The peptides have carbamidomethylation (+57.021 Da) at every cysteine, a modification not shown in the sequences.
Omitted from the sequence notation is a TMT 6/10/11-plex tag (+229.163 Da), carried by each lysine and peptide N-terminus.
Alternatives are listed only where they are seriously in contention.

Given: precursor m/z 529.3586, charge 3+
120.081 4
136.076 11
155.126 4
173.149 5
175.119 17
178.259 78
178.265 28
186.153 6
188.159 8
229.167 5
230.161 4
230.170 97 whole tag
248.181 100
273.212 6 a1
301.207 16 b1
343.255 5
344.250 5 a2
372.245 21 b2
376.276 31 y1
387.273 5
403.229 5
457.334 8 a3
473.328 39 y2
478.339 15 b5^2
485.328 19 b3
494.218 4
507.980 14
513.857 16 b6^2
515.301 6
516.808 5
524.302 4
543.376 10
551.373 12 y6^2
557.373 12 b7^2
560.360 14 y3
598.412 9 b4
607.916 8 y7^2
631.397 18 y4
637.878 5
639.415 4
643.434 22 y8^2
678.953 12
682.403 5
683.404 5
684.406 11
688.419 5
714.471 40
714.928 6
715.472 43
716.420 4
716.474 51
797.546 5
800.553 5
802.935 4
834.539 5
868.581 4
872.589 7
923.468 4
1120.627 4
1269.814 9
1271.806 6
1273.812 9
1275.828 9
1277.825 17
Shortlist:
1) AAILKASPK (0.99)
Mods: only the fixed ones | Calculated mass: 1585.0535 Da | Precursor mass error: +0.3 ppm | Intensity explained: 38% | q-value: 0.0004 | Residues the ladder does not order: none

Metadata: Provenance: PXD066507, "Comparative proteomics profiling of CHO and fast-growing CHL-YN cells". The sample was sourced from Cricetulus griseus. Recorded for this sample: tmt channels: CHO-K1-IgG cells, CHL-YN-IgG cells, lung tissue (triplicates); fraction: 23. The proteins had been digested by trypsin. Mass spectrometer Orbitrap Fusion Lumos, fragmentation HCD.